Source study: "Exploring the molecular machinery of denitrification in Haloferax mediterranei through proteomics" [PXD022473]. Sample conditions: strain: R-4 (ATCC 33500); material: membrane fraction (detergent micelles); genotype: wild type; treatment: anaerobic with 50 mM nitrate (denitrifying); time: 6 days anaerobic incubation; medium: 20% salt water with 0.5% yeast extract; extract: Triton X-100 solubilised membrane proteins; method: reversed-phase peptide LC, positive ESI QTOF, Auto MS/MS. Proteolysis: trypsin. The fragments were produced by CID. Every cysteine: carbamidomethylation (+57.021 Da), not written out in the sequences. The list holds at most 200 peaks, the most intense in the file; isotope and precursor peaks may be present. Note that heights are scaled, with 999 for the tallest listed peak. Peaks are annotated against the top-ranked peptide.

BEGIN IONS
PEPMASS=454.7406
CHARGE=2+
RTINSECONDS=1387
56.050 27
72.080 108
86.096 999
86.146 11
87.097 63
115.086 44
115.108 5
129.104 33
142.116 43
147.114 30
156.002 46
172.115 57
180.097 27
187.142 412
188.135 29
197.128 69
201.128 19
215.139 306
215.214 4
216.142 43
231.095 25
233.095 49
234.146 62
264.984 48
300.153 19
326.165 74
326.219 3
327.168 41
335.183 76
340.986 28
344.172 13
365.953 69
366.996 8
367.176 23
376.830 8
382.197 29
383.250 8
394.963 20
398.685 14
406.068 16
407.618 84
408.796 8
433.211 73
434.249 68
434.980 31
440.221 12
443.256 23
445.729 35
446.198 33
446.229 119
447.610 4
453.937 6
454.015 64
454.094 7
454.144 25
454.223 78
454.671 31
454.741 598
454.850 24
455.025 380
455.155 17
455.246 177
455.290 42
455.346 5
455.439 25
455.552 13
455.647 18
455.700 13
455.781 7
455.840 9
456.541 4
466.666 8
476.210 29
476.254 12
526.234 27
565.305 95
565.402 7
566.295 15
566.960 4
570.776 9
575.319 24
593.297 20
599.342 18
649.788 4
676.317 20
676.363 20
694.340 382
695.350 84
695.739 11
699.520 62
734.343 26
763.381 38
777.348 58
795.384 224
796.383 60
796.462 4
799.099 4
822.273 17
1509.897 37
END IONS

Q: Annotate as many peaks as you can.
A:
147.114  y1
234.146  y2
565.305  y5
694.340  y6
795.384  y7
215.139  b2
197.128  b2-H2O
326.165  b3-H2O
187.142  a2
445.729  parent-H2O++
446.229  parent-NH3++
454.741  parent++
72.080  imm. V
86.096  imm. L/I
216.142  b2 M+1
695.350  y6 M+1
796.383  y7 M+1

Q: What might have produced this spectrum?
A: ITEMVTSK, high, 95%

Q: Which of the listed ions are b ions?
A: b2.

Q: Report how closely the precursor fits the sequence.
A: Expected m/z 454.7415; deviation -2.0 ppm.

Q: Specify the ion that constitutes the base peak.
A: The peak at m/z 86.096 is the ion imm. L/I, which here means the immonium ion of leucine or isoleucine.

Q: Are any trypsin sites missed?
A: Count: 0.